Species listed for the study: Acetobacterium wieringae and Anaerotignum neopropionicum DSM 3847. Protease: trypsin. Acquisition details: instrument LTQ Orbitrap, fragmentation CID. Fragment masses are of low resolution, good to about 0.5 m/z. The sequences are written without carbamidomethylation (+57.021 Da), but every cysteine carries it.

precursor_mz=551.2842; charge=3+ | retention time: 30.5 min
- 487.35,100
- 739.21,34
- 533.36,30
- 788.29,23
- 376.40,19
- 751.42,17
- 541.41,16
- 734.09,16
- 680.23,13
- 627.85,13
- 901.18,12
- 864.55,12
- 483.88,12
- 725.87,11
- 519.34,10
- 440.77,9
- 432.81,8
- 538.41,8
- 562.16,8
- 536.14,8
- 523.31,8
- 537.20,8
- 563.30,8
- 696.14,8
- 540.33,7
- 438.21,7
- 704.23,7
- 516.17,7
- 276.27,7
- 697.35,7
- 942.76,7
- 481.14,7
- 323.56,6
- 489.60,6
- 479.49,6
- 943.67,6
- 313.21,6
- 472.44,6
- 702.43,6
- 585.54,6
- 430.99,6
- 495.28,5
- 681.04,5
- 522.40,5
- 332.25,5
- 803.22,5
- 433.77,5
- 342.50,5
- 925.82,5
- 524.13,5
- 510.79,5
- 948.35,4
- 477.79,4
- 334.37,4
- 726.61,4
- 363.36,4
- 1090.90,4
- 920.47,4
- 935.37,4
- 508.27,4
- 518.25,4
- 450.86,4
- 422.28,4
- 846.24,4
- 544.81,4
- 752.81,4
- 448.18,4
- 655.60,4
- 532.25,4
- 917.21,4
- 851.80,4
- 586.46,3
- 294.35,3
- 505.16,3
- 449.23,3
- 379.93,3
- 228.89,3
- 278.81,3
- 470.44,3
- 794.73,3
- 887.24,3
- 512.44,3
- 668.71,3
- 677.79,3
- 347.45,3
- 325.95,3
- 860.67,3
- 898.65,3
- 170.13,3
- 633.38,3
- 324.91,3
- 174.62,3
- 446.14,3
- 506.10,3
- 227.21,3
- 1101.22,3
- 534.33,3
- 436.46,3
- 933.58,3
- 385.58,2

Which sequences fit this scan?
LAITYPEIAEM(ox)QTR 98%

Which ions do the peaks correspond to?
376.40 -> y6 2+; 432.81 -> y7 2+; 562.16 -> b5; 680.23 -> y5; 681.04 -> y5 isotope; 734.09 -> y12 2+ or y6-NH3; 739.21 -> b13 2+; 751.42 -> y6; 788.29 -> b7; 864.55 -> y7; 901.18 -> b8